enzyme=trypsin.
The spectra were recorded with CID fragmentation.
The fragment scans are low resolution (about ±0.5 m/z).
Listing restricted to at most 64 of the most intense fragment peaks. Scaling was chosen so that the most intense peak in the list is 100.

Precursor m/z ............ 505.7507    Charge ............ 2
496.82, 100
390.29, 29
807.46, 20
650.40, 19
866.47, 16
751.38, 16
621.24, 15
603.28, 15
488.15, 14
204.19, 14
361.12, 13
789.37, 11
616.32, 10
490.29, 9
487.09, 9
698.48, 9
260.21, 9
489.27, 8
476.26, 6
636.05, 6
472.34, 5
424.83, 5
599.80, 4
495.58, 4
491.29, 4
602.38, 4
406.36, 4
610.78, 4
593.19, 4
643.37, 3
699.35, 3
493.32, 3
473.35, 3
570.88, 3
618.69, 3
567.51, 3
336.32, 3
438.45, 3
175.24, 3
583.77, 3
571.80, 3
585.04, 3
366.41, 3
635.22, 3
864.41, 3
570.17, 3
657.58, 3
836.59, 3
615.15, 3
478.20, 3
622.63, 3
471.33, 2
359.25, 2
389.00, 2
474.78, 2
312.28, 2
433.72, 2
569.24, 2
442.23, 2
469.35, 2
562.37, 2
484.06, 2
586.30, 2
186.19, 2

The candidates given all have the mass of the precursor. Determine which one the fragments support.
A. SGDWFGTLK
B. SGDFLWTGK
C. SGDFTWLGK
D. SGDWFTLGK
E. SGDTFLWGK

E
Series b and y, matched ions: 8 for A, 8 for B, 7 for C, 8 for D and 11 for E.

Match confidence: 0.99
What each peak is: 186.19 = y2-H2O+ | 204.19 = y2+ | 260.21 = b3+ | 361.12 = b4+ | 390.29 = y3+ | 490.29 = b5-H2O+ | 491.29 = b5-H2O+ M+1 | 496.82 = p-H2O++ | 603.28 = b6-H2O+ | 621.24 = b6+ | 650.40 = y5+ | 751.38 = y6+ | 789.37 = b7-H2O+ | 807.46 = b7+ | 864.41 = b8+ | 866.47 = y7+